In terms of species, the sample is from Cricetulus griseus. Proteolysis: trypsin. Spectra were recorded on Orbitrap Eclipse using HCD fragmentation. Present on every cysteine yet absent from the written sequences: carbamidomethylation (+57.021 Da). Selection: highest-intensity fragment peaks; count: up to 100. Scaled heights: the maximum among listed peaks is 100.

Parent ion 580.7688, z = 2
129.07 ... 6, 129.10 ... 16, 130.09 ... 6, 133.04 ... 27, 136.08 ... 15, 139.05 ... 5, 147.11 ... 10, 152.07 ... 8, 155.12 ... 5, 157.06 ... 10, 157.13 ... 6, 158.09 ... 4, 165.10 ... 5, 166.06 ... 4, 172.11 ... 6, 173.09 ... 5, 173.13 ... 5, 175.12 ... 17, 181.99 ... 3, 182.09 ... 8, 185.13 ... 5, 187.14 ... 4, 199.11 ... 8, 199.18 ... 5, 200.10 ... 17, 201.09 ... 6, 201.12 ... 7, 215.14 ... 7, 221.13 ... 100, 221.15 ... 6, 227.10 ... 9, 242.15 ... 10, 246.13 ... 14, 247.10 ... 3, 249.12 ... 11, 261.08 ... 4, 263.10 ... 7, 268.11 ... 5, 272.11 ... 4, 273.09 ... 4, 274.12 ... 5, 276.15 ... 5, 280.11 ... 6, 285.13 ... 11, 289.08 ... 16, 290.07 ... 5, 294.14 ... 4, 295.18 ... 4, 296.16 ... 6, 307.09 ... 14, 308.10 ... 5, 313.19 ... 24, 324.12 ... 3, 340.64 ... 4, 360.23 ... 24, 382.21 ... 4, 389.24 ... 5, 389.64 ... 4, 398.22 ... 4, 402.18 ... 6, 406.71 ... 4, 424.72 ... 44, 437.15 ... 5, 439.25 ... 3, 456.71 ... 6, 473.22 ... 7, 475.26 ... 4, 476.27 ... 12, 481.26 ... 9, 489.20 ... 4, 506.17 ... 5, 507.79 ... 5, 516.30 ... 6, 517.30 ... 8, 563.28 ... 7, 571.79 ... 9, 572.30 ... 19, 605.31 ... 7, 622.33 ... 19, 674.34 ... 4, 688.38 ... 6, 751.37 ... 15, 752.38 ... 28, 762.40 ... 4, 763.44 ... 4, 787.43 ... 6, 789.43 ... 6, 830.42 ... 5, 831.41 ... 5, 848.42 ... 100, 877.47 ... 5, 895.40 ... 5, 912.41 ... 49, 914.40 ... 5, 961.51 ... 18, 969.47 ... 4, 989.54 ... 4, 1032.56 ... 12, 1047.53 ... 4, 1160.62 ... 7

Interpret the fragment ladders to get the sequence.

Neutral mass 1159.523 Da (precursor m/z 580.7688, 2+).

Start at 19.018 (water plus a proton) and follow the y series from the C-terminus:
y1 147.11: +128.09 = K
y2 276.15: +129.04 = E
y3 389.24: +113.09 = L/I
y4 476.27: +87.03 = S
y5 605.31: +129.04 = E
y6 752.38: +147.07 = F
y7 912.41: +160.03 = C(+57.02)
Subtracting the last y ion from MH+: 248.12 = a gap that could be F + T

Combined: [248.12]CFESLEK. These steps give only the mass of each gap. Any L could be I.

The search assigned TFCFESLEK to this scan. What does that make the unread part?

TF weighs 248.116, for the gap of 248.12.
Whole peptide: calculated 1159.522 Da, measured 1159.523.

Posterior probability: 0.99
Interpreted peaks: 129.10 y1-H2O, 130.09 y1-NH3, 133.04 immonium C(cam), 147.11 y1, 221.13 a2, 249.12 b2, 276.15 y2, 389.24 y3, 437.15 int. CFE, 456.71 y7 2+, 476.27 y4, 605.31 y5, 752.38 y6, 912.41 y7